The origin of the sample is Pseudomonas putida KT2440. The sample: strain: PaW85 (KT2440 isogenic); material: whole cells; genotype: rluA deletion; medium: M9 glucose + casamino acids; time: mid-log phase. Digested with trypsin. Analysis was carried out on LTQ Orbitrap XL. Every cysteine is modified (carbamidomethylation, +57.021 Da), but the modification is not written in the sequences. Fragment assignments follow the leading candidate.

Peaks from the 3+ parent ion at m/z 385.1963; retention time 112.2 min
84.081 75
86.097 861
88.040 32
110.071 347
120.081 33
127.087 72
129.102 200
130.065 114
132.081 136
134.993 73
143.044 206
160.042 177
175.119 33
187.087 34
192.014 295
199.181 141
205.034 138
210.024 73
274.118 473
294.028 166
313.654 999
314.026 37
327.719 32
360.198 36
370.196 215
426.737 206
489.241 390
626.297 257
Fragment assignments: 175.119 [y1]; 360.198 [y3]; 489.241 [y4]; 626.297 [y5]; 313.654 [y5++]; 370.196 [y6++]; 426.737 [y7++]; 88.040 [a1]; 274.118 [a2]; 86.097 [imm L/I]; 110.071 [imm H]
First choice: DWLLHENAR (secure)
Modified residues: none; Molecular formula: C51H76N16O15; Theoretical neutral mass: 1152.5676 Da; Error: -0.5 ppm; Cleavages seen: 6 of 8; Neutral mass: 1152.567 Da